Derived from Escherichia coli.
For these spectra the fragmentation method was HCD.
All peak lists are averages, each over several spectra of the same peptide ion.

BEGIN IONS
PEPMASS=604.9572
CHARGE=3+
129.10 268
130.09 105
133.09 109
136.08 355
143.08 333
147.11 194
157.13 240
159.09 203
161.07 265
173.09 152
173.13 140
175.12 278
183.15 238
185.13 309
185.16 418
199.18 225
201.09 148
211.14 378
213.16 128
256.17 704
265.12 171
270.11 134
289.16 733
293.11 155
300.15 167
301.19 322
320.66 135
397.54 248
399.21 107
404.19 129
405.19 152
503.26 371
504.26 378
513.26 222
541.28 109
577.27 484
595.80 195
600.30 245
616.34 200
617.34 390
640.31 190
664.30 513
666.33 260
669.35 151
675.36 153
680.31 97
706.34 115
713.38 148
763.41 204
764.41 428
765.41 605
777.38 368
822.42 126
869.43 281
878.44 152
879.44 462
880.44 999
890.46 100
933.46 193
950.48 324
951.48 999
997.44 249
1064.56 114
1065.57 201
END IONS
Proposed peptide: YETVTAEELLSPM(+15.99)ADK
Reliability: 90%
Modifications: oxidation on M13 | Matched intensity: 19% | Bond coverage: 6 of 15 | Species: Escherichia coli
Identified fragments: y1-18 = 129.10; y1-17 = 130.09; imm. Y = 136.08; y1 = 147.11; a2 = 265.12; b2 = 293.11; y5-64 = 513.26; y5 = 577.27; y6-64 = 600.30; y6 = 664.30; y7-64 = 713.38; y7 = 777.38; y8 = 890.46